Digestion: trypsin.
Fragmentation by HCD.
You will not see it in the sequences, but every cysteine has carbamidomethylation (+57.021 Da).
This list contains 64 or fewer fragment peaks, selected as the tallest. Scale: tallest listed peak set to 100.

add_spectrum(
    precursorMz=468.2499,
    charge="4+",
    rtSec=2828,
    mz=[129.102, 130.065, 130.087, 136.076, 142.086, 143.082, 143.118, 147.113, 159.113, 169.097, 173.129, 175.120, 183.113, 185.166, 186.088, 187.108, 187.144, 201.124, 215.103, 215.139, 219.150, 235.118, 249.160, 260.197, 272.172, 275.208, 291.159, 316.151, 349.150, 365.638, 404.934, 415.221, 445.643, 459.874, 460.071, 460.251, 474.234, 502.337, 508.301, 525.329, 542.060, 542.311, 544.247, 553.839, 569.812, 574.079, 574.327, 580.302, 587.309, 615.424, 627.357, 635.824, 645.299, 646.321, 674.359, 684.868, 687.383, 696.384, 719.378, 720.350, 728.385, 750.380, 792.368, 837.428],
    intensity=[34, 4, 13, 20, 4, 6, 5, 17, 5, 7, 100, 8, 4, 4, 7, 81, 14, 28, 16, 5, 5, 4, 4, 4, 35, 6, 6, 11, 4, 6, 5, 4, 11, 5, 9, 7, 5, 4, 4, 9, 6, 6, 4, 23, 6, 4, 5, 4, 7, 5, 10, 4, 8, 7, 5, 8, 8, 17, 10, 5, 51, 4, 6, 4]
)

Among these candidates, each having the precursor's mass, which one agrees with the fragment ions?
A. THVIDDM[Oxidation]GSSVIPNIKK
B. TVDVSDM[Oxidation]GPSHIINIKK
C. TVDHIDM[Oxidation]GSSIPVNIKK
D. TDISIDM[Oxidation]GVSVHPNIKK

B fits best. b and y ion matches: 3 for A, 12 for B, 5 for C and 4 for D.

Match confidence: 0.99
Ion assignments:
| m/z | ion |
|---|---|
| 129.10 | y1-H2O |
| 130.09 | y1-NH3 |
| 147.11 | y1 |
| 159.11 | int(VS-CO) |
| 169.10 | int(VS-H2O) |
| 173.13 | a2 |
| 183.11 | b2-H2O |
| 187.11 | int(VS) |
| 201.12 | b2 |
| 215.10 | int(VD) |
| 275.21 | y2 |
| 316.15 | b3 |
| 415.22 | b4 |
| 502.34 | y4 |
| 525.33 | y9^2+ |
| 553.84 | y10^2+ |
| 615.42 | y5 |
| 627.36 | y11^2+ |
| 684.87 | y12^2+ |
| 696.38 | y13-CH4SO^2+ |
| 719.38 | y13-H2O^2+ |
| 728.39 | y13^2+ |